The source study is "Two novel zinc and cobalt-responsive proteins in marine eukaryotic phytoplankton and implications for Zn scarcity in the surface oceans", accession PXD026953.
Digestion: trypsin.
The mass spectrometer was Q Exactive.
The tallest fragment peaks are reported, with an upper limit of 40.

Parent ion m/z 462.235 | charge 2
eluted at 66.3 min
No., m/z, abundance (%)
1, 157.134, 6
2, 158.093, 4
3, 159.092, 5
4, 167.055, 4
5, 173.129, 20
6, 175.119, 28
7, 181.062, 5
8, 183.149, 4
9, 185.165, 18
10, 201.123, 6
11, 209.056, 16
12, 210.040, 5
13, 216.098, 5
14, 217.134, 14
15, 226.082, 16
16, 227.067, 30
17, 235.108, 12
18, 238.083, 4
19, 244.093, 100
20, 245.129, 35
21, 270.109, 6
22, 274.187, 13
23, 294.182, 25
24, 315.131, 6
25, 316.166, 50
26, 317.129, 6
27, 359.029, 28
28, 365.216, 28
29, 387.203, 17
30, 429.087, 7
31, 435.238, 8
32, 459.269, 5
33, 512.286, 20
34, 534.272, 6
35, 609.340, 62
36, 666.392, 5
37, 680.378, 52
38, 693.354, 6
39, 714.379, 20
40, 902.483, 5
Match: DQAPFAFK
Assignment confidence: confident, 99%
Other possibilities: -
Modified residues: none | Calculated mass: 922.4549 Da | Backbone bonds with an ion: 5 of 7 | Measured neutral mass: 922.455 Da
Ion assignments:
m/z 216.098: a2
m/z 217.134: int PF-28
m/z 226.082: b2-18
m/z 227.067: b2-17
m/z 244.093: b2
m/z 245.129: int PF
m/z 294.182: y2
m/z 315.131: b3
m/z 316.166: int APF
m/z 365.216: y3
m/z 387.203: int APFA
m/z 512.286: y4
m/z 609.340: y5
m/z 680.378: y6